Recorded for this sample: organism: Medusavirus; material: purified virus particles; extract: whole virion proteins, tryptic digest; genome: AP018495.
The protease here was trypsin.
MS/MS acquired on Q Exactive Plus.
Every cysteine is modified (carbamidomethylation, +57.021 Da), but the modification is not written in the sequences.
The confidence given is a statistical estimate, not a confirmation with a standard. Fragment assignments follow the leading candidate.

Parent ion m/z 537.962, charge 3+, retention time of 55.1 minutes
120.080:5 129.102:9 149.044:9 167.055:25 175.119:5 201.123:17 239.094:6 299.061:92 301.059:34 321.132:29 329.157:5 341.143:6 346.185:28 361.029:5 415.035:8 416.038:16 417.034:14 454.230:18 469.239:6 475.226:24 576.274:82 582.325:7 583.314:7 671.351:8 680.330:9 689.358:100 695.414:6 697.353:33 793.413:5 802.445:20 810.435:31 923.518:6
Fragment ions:
175.119 y1
346.185 y3
475.226 y4
576.274 y5
689.358 y6
802.445 y7
583.314 b5
697.353 b6
810.435 b7
923.518 b8
329.157 y3-NH3
671.351 y6-H2O
680.330 b6-NH3
793.413 b7-NH3
201.123 a2
454.230 internal PENL
469.239 internal KPEN
Best candidate: DIKPENLLLTENGR
Reliability: near certain, 99%
Calculated mass: 1610.8628 Da; Explained intensity: 60%; Backbone bonds with an ion: 8 of 13; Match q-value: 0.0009; Measured neutral mass: 1610.864 Da; Order not fixed by the main ion series: D1-E5, N12-G13